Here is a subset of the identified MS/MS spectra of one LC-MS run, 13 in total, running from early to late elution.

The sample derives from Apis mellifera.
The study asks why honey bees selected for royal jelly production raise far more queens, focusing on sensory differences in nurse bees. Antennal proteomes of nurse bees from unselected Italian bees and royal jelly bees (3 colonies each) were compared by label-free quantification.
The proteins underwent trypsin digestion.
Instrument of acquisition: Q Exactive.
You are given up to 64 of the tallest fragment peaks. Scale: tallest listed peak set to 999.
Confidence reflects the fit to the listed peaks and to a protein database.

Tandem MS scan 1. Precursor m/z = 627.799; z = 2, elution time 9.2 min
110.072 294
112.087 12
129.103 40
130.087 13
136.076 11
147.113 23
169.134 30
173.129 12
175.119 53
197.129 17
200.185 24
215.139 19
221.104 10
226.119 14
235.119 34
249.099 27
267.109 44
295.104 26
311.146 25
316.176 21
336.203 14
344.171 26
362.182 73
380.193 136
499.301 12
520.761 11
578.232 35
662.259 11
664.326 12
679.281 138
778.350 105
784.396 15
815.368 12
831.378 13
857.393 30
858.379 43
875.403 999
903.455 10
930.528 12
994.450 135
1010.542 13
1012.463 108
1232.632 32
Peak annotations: 175.119 -> y1 +R, 578.232 -> y5, 679.281 -> y6 +T, 778.350 -> y7 +V, 875.403 -> y8 +P, 1012.463 -> y9 +H, 380.193 -> b3 +LEH, 662.259 -> y6-NH3, 857.393 -> y8-H2O, 858.379 -> y8-NH3, 994.450 -> y9-H2O, 362.182 -> b3-H2O, 215.139 -> a2, 169.134 -> internal-PV-CO, 197.129 -> internal-PV, 235.119 -> internal-HP, 249.099 -> internal-EH-H2O, 267.109 -> internal-EH, 110.072 -> imm H, 112.087 -> imm R-NH3
Candidate sequences:
#1 LEHPVTGC[Carbamidomethyl]GER	99%
Monoisotopic mass: 1253.5823 Da
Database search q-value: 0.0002
Observed mass: 1253.583 Da

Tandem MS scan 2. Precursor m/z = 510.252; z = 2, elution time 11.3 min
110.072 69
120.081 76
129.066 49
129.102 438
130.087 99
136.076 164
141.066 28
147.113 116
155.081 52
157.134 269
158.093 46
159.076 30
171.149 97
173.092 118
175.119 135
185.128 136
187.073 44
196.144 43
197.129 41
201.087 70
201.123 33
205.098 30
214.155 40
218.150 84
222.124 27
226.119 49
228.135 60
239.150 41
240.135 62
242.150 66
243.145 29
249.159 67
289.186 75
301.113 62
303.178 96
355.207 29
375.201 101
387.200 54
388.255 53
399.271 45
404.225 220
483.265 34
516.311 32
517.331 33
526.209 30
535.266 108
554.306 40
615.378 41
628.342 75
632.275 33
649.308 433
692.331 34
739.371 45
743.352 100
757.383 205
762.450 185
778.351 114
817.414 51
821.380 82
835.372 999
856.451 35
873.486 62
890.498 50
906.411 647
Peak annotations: 175.119 -> y1 +R, 303.178 -> y3 +GA, 404.225 -> y4 +T, 535.266 -> y5 +M, 649.308 -> y6 +N, 778.351 -> y7 +E, 835.372 -> y8 +G, 906.411 -> y9 +A, 185.128 -> b2 +LA, 242.150 -> b3 +G, 158.093 -> y1-NH3, 387.200 -> y4-NH3, 157.134 -> a2, 214.155 -> a3, 129.066 -> internal-AG, 141.066 -> internal-TG-H2O, 159.076 -> internal-TG, 187.073 -> internal-GE, 301.113 -> internal-GEN
Candidate sequences:
#1 LAGENMTGAR	99%
Monoisotopic mass: 1018.4866 Da
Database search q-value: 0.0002
Observed mass: 1018.489 Da
Probable co-eluting peptide: KQFVQVAAK (2+), giving 147.113 -> y1, 218.150 -> y2, 289.186 -> y3, 388.255 -> y4, 516.311 -> y5, 615.378 -> y6, 762.450 -> y7

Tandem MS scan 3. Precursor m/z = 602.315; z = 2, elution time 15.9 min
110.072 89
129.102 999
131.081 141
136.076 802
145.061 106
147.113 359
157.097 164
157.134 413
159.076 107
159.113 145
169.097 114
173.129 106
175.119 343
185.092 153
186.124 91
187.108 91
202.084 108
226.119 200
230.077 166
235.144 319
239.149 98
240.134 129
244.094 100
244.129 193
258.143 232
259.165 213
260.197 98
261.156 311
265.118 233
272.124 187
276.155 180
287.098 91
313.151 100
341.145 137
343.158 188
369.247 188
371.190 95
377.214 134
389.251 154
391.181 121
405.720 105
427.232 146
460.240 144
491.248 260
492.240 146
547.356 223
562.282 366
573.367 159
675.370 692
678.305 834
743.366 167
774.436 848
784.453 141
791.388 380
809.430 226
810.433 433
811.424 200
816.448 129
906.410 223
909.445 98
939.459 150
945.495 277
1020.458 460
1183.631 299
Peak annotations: 147.113 -> y1 +K, 261.156 -> y2 +N, 491.248 -> y4 +TE, 129.102 -> y1-H2O, 244.129 -> y2-NH3
Candidate sequences:
#1 KVNEELTENK	90%
Monoisotopic mass: 1202.6143 Da
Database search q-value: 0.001
Observed mass: 1202.615 Da
Probable co-eluting peptide: AINDLGEDTTR (2+), giving 175.119 -> y1, 377.214 -> y3, 492.240 -> y4, 678.305 -> y6, 791.388 -> y7, 906.410 -> y8, 1020.458 -> y9

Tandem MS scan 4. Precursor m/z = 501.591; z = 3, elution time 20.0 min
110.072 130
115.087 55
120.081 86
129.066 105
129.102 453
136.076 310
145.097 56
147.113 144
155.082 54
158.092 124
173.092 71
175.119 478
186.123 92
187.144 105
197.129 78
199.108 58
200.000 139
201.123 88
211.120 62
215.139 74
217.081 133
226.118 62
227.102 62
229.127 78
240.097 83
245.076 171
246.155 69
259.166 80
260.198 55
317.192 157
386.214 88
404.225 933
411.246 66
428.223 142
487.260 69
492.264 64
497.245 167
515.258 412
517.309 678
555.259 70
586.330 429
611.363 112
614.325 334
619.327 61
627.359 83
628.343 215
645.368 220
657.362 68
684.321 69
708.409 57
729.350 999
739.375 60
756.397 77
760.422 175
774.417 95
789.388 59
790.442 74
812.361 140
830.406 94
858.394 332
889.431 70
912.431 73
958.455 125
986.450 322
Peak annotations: 175.119 -> y1 +R, 246.155 -> y2 +A, 317.192 -> y3 +A, 404.225 -> y4 +S, 517.309 -> y5 +L, 645.368 -> y6 +Q, 774.417 -> y7 +E, 889.431 -> y8 +D, 428.223 -> b4, 515.258 -> b5 +S, 614.325 -> b6 +V, 729.350 -> b7 +D, 858.394 -> b8 +E, 986.450 -> b9 +Q, 158.092 -> y1-NH3, 229.127 -> y2-NH3, 386.214 -> y4-H2O, 627.359 -> y6-H2O, 628.343 -> y6-NH3, 756.397 -> y7-H2O, 211.120 -> b2-NH3, 497.245 -> b5-H2O, 487.260 -> a5, 586.330 -> a6, 958.455 -> a9, 201.123 -> internal-LS, 217.081 -> internal-ES, 245.076 -> internal-DE
Candidate sequences:
#1 ARAESVDEQLSAAR	99%
Monoisotopic mass: 1501.7485 Da
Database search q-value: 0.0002
Observed mass: 1501.751 Da

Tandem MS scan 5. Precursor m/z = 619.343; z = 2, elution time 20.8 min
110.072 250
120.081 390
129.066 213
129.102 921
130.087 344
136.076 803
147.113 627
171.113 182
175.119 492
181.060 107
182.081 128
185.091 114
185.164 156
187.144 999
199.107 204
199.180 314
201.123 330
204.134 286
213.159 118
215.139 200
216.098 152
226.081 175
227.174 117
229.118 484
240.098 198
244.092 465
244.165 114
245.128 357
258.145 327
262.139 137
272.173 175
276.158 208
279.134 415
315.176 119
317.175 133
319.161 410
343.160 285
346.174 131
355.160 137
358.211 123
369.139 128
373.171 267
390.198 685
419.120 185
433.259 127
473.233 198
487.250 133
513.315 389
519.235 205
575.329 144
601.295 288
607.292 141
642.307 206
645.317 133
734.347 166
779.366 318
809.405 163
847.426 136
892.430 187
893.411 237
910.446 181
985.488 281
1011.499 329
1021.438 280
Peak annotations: 147.113 -> y1 +K, 809.405 -> y7, 910.446 -> y8 +T, 1011.499 -> y9 +T, 227.174 -> b2 +IL, 129.102 -> y1-H2O, 130.087 -> y1-NH3, 645.317 -> y6-NH3, 892.430 -> y8-H2O, 893.411 -> y8-NH3, 199.180 -> a2, 120.081 -> imm F
Candidate sequences:
#1 ILTTFQTQASK	90%
Monoisotopic mass: 1236.6714 Da
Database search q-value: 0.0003
Observed mass: 1236.671 Da

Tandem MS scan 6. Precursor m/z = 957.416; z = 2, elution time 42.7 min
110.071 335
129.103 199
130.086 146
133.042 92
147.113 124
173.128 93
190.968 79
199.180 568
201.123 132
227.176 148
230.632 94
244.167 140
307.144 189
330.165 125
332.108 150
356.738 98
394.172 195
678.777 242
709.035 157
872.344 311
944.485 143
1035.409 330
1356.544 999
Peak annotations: 147.113 -> y1 +K, 307.144 -> y2 +C[Carbamidomethyl], 394.172 -> y3 +S, 872.344 -> y7, 1035.409 -> y8 +Y, 1356.544 -> y11 +PSH, 678.777 -> y11²⁺, 227.176 -> b2 +LI, 129.103 -> y1-H2O, 130.086 -> y1-NH3, 199.180 -> a2, 330.165 -> internal-IDT, 332.108 -> internal-DTD, 110.071 -> imm H, 133.042 -> imm C(cam)
Candidate sequences:
#1 LIDTDPSHYSFEDSC[Carbamidomethyl]K	90%
Monoisotopic mass: 1912.8149 Da
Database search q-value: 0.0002
Observed mass: 1912.817 Da

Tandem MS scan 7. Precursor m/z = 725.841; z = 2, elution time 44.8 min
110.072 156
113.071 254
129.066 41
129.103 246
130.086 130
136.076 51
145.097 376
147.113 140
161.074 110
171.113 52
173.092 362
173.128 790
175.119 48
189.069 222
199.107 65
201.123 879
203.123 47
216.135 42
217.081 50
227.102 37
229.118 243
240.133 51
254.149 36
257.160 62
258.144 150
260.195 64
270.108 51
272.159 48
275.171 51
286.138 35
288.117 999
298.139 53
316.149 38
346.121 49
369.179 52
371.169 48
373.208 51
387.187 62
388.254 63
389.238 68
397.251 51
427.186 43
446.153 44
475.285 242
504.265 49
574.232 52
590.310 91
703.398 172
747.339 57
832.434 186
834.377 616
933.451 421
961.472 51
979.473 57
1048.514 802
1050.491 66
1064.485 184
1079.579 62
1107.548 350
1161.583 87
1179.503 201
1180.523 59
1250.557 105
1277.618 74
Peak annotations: 147.113 -> y1 +K, 389.238 -> y3 +LE, 504.265 -> y4 +D, 747.339 -> y6 +NE, 834.377 -> y7 +S, 933.451 -> y8 +V, 1064.485 -> y9 +M, 1179.503 -> y10 +D, 1250.557 -> y11 +A, 201.123 -> b2 +SL, 272.159 -> b3 +A, 387.187 -> b4 +D, 129.103 -> y1-H2O, 130.086 -> y1-NH3, 258.144 -> y2-H2O, 254.149 -> b3-H2O, 369.179 -> b4-H2O, 173.128 -> a2, 446.153 -> internal-SNED
Candidate sequences:
#1 SLADMVSNEDLEK	99%
Monoisotopic mass: 1449.6657 Da
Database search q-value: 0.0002
Observed mass: 1449.667 Da
Probable co-eluting peptide: TADISEELDSIQK (2+), giving 173.092 -> b2, 275.171 -> y2, 288.117 -> b3, 388.254 -> y3, 475.285 -> y4, 590.310 -> y5, 703.398 -> y6, 832.434 -> y7, 1048.514 -> y9

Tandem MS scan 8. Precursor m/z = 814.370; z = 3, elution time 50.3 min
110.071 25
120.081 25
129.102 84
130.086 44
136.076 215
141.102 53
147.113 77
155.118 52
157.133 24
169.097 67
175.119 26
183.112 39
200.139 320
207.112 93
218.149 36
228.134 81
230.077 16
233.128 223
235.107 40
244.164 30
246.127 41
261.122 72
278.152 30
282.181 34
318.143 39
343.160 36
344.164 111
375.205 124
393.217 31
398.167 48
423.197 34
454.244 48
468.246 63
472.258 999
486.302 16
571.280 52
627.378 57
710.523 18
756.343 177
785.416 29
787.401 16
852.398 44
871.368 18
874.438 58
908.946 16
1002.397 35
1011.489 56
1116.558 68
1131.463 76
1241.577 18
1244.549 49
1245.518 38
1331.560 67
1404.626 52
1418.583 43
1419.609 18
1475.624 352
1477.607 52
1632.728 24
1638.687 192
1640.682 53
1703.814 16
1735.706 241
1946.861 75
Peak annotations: 147.113 -> y1 +K, 278.152 -> y2 +M, 375.205 -> y3 +P, 472.258 -> y4 +P, 1946.861 -> y17, 235.107 -> b2 +YA, 871.368 -> b15²⁺, 129.102 -> y1-H2O, 130.086 -> y1-NH3, 454.244 -> y4-H2O, 207.112 -> a2, 318.143 -> internal-PYG, 343.160 -> internal-NID, 136.076 -> imm Y
Candidate sequences:
#1 YAPYGSSLEMDC[Carbamidomethyl]RPNIDPPMK	90%
Monoisotopic mass: 2440.0861 Da
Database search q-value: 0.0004
Observed mass: 2440.088 Da

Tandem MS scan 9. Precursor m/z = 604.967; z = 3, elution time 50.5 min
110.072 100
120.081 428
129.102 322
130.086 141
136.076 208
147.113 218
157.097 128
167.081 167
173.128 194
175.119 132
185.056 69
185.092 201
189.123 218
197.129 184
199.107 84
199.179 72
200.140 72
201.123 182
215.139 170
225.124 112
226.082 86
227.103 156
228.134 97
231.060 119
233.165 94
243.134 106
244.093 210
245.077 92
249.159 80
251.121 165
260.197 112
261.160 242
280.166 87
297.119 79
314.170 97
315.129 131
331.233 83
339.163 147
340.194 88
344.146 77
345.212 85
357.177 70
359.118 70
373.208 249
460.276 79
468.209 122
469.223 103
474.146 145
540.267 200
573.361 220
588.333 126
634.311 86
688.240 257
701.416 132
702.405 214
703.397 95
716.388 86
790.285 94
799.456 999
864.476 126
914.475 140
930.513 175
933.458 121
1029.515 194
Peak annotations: 147.113 -> y1 +K, 260.197 -> y2 +I, 331.233 -> y3 +A, 460.276 -> y4 +E, 573.361 -> y5 +L, 702.405 -> y6 +E, 799.456 -> y7 +P, 914.475 -> y8 +D, 1029.515 -> y9 +D, 243.134 -> b2 +EL, 357.177 -> b3 +N, 129.102 -> y1-H2O, 130.086 -> y1-NH3, 225.124 -> b2-H2O, 339.163 -> b3-H2O, 468.209 -> b4-H2O, 215.139 -> a2, 297.119 -> internal-NEA-H2O, 314.170 -> internal-LEA, 315.129 -> internal-NEA, 344.146 -> internal-IDD, 540.267 -> internal-PELEA
Candidate sequences:
#1 ELNEANIDDPELEAIK	99%
Monoisotopic mass: 1811.8789 Da
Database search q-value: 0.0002
Observed mass: 1811.879 Da

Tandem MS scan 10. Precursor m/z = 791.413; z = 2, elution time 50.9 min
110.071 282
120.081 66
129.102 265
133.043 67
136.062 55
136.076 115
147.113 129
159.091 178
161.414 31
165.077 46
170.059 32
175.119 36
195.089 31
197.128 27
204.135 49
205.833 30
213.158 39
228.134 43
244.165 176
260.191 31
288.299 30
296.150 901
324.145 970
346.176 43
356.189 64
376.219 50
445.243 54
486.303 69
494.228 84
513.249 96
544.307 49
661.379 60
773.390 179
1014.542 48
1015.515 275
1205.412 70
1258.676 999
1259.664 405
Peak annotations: 147.113 -> y1 +K, 244.165 -> y2 +P, 486.303 -> y5 +GGK, 1258.676 -> y12, 324.145 -> b2 +HW, 129.102 -> y1-H2O, 296.150 -> a2, 346.176 -> internal-PFT, 445.243 -> internal-PFTV, 110.071 -> imm H, 120.081 -> imm F, 159.091 -> imm W
Candidate sequences:
#1 HWPFTVVNDGGKPK	90%
Monoisotopic mass: 1580.8100 Da
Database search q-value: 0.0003
Observed mass: 1580.811 Da

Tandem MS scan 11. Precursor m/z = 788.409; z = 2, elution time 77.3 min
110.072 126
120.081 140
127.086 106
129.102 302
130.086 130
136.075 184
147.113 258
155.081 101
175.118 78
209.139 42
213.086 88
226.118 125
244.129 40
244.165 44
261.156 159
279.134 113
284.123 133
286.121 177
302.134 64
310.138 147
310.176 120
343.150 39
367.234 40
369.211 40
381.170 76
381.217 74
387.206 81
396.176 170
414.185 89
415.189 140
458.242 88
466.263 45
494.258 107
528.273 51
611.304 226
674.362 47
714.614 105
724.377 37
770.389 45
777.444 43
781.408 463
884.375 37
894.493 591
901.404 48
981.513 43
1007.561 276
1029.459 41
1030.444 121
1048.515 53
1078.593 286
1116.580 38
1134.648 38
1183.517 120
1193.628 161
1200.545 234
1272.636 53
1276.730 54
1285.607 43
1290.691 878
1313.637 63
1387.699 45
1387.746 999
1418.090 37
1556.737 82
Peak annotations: 147.113 -> y1 +K, 310.176 -> y2 +Y, 381.217 -> y3 +A, 611.304 -> y5 +TE, 781.408 -> y7 +GL, 894.493 -> y8 +L, 1290.691 -> y12, 1387.746 -> y13 +P, 286.121 -> b3 +MGP, 129.102 -> y1-H2O, 130.086 -> y1-NH3, 127.086 -> internal-GP-CO, 155.081 -> internal-GP, 213.086 -> internal-PD, 284.123 -> internal-PDA, 302.134 -> internal-TEA, 310.138 -> internal-PPD, 494.258 -> internal-PPDAI, 136.075 -> imm Y
Candidate sequences:
#1 MGPPDAILGLTEAYK	99%
Monoisotopic mass: 1574.8014 Da
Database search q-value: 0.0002
Observed mass: 1574.803 Da

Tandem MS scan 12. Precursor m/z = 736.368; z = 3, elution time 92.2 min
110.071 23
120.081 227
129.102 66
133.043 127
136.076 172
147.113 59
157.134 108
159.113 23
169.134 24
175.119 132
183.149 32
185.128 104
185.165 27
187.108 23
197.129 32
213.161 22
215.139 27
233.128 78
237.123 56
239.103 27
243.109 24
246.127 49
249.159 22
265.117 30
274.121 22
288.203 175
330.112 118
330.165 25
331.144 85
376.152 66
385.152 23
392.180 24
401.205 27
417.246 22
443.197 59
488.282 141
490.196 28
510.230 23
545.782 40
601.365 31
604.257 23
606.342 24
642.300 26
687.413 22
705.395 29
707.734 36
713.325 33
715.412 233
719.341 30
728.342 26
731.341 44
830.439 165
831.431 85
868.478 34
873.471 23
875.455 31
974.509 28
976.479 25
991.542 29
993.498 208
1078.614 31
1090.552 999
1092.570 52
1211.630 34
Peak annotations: 175.119 -> y1 +R, 288.203 -> y2 +I, 417.246 -> y3 +E, 488.282 -> y4 +A, 601.365 -> y5 +L, 715.412 -> y6 +N, 830.439 -> y7 +D, 993.498 -> y8 +Y, 1090.552 -> y9 +P, 545.782 -> y9²⁺, 185.128 -> b2 +AL, 401.205 -> b4 +SE, 731.341 -> b7 +IC[Carbamidomethyl]G, 976.479 -> y8-NH3, 713.325 -> b7-H2O, 157.134 -> a2, 246.127 -> internal-IC[Carbamidomethyl]-CO, 274.121 -> internal-IC[Carbamidomethyl], 330.165 -> internal-LSE, 331.144 -> internal-IC[Carbamidomethyl]G, 376.152 -> internal-PYD, 490.196 -> internal-SEIC[Carbamidomethyl], 133.043 -> imm C(cam), 136.076 -> imm Y
Candidate sequences:
#1 ALSEIC[Carbamidomethyl]GIC[Carbamidomethyl]LPYDNLAEIR	99%
Monoisotopic mass: 2206.0762 Da
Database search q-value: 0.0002
Observed mass: 2206.082 Da

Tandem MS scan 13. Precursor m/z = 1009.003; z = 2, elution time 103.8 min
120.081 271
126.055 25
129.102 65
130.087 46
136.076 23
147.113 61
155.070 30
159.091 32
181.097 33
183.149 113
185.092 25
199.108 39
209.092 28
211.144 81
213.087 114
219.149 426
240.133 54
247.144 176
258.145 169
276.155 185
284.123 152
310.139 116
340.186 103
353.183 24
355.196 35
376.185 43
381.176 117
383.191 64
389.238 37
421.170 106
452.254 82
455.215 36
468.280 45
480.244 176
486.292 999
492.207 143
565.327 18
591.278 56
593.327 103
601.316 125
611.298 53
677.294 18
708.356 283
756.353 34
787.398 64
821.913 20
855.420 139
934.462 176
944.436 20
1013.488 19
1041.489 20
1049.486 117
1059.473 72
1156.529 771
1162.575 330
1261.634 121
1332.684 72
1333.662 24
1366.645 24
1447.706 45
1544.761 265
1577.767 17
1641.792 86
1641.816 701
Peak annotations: 147.113 -> y1 +K, 276.155 -> y2 +E, 389.238 -> y3 +I, 486.292 -> y4 +P, 601.316 -> y5 +D, 787.398 -> y6 +W, 934.462 -> y7 +F, 1049.486 -> y8 +D, 1162.575 -> y9 +L, 1261.634 -> y10 +V, 1332.684 -> y11 +A, 1447.706 -> y12 +D, 1544.761 -> y13 +P, 1641.816 -> y14 +P, 247.144 -> b2 +FV, 376.185 -> b3 +E, 756.353 -> b7, 855.420 -> b8 +V, 129.102 -> y1-H2O, 130.087 -> y1-NH3, 258.145 -> y2-H2O, 468.280 -> y4-H2O, 219.149 -> a2, 183.149 -> internal-PI-CO, 185.092 -> internal-PD-CO, 211.144 -> internal-PI, 213.087 -> internal-PD, 284.123 -> internal-PDA, 310.139 -> internal-PPD, 340.186 -> internal-PIE, 381.176 -> internal-PPDA, 383.191 -> internal-PDAV, 455.215 -> internal-DPIE, 480.244 -> internal-PPDAV, 593.327 -> internal-PPDAVL, 611.298 -> internal-PDAVLD, 120.081 -> imm F, 159.091 -> imm W
Candidate sequences:
#1 FVEPPDAVLDFWDPIEK	99%
Monoisotopic mass: 2015.9880 Da
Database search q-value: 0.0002
Observed mass: 2015.991 Da